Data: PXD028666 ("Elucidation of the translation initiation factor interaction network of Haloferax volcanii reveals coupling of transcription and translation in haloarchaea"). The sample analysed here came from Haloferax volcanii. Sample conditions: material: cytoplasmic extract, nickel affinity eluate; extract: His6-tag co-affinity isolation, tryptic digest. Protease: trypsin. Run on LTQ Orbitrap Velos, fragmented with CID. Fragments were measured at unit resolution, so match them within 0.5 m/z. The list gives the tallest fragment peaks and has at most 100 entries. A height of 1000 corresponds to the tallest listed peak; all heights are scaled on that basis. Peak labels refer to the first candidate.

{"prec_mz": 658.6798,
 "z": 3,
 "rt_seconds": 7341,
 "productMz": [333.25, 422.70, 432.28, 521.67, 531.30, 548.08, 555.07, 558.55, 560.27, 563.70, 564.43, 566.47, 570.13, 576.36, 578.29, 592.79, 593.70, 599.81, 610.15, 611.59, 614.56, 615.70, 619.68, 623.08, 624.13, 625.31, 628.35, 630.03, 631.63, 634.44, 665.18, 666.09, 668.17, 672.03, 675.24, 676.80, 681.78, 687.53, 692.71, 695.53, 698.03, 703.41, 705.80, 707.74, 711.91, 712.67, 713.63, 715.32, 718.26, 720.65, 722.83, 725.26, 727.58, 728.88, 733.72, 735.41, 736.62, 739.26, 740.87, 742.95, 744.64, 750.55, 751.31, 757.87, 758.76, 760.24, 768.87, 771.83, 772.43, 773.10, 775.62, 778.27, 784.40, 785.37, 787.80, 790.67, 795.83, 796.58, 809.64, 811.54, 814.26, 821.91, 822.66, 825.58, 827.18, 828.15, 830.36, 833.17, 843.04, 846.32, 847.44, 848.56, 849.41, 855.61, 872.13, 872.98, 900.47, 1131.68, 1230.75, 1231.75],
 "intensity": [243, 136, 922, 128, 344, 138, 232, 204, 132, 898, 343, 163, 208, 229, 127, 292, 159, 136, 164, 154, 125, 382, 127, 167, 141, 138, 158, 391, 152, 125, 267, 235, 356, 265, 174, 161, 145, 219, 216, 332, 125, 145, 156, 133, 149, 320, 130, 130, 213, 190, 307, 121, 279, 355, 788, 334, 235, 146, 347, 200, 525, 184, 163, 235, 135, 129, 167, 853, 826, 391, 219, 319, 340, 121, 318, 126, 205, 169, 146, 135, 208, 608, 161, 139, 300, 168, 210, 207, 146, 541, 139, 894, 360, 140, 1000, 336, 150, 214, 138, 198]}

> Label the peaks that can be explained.
333.25 -> y3 +TGR, 432.28 -> y4 +V, 531.30 -> y5 +V, 744.64 -> y7 +VN, 563.70 -> y11^2, 728.88 -> y14^2 +TDL, 735.41 -> b6, 848.56 -> b7 +L, 1131.68 -> b10 +PEG, 566.47 -> b10^2, 1230.75 -> b11 +V, 615.70 -> b11^2, 722.83 -> b13^2 +VN, 771.83 -> b14^2 +V, 821.91 -> b15^2 +V, 872.13 -> b16^2 +T, 825.58 -> y8-H2O, 900.47 -> y9 or b17^2, 849.41 -> b7+i

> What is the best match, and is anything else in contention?
1) LFEETDLPEGVVNVVTGR (99%)

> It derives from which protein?
Aldehyde dehydrogenase (JK351_02690, O34184), residues 197 to 214 (shared; other genes: 3).

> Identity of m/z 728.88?
What appears at m/z 728.88 is y14^2, namely the last 14 residues (TDLPEGVVNVVTGR), charge 2+.